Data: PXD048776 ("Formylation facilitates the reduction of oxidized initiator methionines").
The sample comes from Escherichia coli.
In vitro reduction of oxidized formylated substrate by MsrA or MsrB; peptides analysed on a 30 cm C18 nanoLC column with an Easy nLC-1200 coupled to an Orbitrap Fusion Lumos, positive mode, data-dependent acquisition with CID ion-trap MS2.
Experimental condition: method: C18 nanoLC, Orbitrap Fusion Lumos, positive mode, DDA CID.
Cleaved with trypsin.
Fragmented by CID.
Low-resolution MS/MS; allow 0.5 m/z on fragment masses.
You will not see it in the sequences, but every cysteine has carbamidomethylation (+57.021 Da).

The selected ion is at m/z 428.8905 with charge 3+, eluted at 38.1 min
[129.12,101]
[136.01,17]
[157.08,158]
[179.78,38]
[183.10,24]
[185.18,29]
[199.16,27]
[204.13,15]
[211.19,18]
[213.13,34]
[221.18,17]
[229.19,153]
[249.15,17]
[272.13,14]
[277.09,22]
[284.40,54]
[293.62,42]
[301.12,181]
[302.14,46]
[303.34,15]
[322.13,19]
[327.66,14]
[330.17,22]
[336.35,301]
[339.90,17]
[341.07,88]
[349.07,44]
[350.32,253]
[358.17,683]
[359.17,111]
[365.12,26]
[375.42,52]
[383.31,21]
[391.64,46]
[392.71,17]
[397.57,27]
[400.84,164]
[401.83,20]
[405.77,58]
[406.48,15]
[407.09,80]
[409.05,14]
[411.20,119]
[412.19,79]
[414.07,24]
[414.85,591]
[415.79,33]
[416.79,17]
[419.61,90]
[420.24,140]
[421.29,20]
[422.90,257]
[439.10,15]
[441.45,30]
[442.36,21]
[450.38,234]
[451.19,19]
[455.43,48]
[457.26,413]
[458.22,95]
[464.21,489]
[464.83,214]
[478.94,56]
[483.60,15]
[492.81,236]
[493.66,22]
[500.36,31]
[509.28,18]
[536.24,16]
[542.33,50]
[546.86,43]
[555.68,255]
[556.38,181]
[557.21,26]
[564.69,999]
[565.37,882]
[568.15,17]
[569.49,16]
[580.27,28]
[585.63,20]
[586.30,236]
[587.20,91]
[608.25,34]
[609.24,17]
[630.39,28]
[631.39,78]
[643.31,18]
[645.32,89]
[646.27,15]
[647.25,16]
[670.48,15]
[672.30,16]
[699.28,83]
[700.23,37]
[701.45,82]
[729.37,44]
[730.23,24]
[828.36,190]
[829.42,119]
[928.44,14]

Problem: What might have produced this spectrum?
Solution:
1) GVEHLYEVGPGK (prob. 99%)

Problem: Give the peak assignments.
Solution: a2 or y1-H2O 129.12; b2 157.08; y5²⁺ 229.19; y6²⁺ 293.62; y3 301.12; y4-NH3 or b6-H2O²⁺ 341.07; b6²⁺ 350.32; y4 358.17; y4 M+1 359.17; y7²⁺ 375.42; b7²⁺ 414.85; y5 457.26; y5 M+1 458.22; b8²⁺ 464.21; b9²⁺ 492.81; y9²⁺ 500.36; y10²⁺ 564.69; y6 586.30; y6 M+1 587.20; b6 699.28; b6 M+1 700.23; b7 828.36; b7 M+1 829.42

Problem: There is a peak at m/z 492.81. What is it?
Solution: The ion at m/z 492.81 is b9²⁺, corresponding to the first 9 residues (GVEHLYEVG), charge 2+.